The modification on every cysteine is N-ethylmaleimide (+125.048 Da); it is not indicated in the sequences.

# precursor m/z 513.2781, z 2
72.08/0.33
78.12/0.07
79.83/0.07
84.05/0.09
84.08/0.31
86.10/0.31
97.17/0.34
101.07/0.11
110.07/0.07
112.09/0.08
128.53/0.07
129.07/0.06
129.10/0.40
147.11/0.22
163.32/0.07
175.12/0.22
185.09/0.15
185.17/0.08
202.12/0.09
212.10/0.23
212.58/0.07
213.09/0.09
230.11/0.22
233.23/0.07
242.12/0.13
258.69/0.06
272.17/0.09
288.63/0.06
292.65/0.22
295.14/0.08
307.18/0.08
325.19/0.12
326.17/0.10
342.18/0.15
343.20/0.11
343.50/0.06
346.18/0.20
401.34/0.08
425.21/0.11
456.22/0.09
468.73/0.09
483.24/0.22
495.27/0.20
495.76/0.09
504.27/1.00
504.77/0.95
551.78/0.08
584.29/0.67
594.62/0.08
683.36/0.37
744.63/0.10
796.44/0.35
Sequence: QTLVTHNGR
Probability correct: 99%
Other contenders: none found
Mods: none | Calculated monoisotopic mass: 1024.5414 Da | Precursor error: +0.2 ppm | Matched intensity: 66% | Precursor neutral mass: 1024.542 Da
Ion assignments: 72.08 (imm V), 84.05 (imm Q-NH3), 86.10 (imm L/I), 101.07 (a1), 110.07 (imm H), 112.09 (imm R-NH3), 175.12 (y1), 202.12 (a2), 212.10 (b2-H2O), 213.09 (b2-NH3), 230.11 (b2), 242.12 (y4^2), 292.65 (y5^2), 325.19 (b3-H2O), 326.17 (b3-NH3), 342.18 (y6^2), 343.20 (b3), 346.18 (y3), 483.24 (y4), 504.27 (prec-H2O^2), 504.77 (prec-NH3^2), 584.29 (y5), 683.36 (y6), 796.44 (y7)

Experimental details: Species of origin: Drosophila melanogaster. Enzymatic digestion was performed using trypsin. Fragmentation: HCD; instrument: Q Exactive Plus.